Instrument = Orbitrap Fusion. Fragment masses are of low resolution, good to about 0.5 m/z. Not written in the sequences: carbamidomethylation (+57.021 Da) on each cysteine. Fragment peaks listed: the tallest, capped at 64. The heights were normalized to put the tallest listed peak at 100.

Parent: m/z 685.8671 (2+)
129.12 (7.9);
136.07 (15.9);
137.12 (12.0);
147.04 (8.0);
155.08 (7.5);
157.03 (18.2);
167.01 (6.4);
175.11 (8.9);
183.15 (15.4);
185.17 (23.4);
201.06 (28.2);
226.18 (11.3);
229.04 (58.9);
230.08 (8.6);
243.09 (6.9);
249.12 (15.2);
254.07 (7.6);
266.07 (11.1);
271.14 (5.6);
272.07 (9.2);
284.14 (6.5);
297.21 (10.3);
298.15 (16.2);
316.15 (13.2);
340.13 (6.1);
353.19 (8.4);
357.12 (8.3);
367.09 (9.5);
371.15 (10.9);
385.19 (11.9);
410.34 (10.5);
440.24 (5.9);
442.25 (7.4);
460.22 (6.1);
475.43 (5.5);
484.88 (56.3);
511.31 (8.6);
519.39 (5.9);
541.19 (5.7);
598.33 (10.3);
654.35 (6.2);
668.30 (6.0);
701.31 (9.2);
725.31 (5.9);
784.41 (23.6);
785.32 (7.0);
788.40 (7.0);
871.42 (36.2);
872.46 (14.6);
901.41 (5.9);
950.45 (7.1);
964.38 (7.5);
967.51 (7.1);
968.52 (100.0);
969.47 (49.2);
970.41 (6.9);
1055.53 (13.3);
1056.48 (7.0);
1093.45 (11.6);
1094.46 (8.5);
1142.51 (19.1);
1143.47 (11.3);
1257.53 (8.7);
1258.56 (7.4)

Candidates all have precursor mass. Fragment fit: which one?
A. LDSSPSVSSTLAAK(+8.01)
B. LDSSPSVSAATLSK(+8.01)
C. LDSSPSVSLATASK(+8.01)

It is A, LDSSPSVSSTLAAK(+8.01). Counting the matched b and y ions gives 15 for A, 11 for B and 11 for C.

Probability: 99%
Fragment ions: 155.08 -> y1 | 201.06 -> a2 | 226.18 -> y2 | 229.04 -> b2 | 297.21 -> y3 | 298.15 -> b3-H2O | 316.15 -> b3 | 385.19 -> b4-H2O | 410.34 -> y4 | 484.88 -> y10(2+) | 511.31 -> y5 | 519.39 -> y11-H2O(2+) | 598.33 -> y6 | 784.41 -> y8 | 785.32 -> y8 13C | 871.42 -> y9 | 872.46 -> y9 13C | 950.45 -> y10-H2O | 968.52 -> y10 | 969.47 -> y10 13C | 1055.53 -> y11 | 1142.51 -> y12 | 1143.47 -> y12 13C | 1257.53 -> y13 | 1258.56 -> y13 13C